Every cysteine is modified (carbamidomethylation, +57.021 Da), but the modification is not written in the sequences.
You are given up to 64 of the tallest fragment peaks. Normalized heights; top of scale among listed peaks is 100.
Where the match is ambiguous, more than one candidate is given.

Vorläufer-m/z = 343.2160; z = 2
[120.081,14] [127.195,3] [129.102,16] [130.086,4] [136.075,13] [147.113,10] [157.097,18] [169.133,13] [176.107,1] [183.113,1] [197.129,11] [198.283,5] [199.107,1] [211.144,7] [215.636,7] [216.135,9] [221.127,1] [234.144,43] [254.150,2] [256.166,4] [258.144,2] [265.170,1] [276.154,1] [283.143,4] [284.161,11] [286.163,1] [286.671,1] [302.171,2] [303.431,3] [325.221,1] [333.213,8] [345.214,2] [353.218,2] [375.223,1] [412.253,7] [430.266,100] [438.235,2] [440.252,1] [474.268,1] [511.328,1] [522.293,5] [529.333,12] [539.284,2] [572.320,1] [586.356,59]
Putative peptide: VGVPVSK
Conf.: almost certain, 99%
Chemical formula: C31H56N8O9
Bonds covered: 6 of 6
Neutral mass: 684.417 Da
Order not fixed by the main ion series: none
Fragment assignments:
147.113 → y1
234.144 → y2
333.213 → y3
430.266 → y4
215.636 → y4^2
529.333 → y5
265.170 → y5^2
586.356 → y6
157.097 → b2
256.166 → b3
353.218 → b4
130.086 → y1-NH3
216.135 → y2-H2O
412.253 → y4-H2O
511.328 → y5-H2O
129.102 → a2
325.221 → a4
169.133 → int VP-CO
197.129 → int VP
254.150 → int GVP
284.161 → int PVS

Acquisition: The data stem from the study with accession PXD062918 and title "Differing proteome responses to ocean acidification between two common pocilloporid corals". Organism of origin: Stylophora pistillata. Recorded for this sample: material: whole body tissue; treatment: seawater pCO2 ~480 ppm (control); time: 62 days; medium: seawater at 28 C; method: Q Exactive HF, label-free. Peptides were generated by digestion with trypsin. Fragmented using HCD.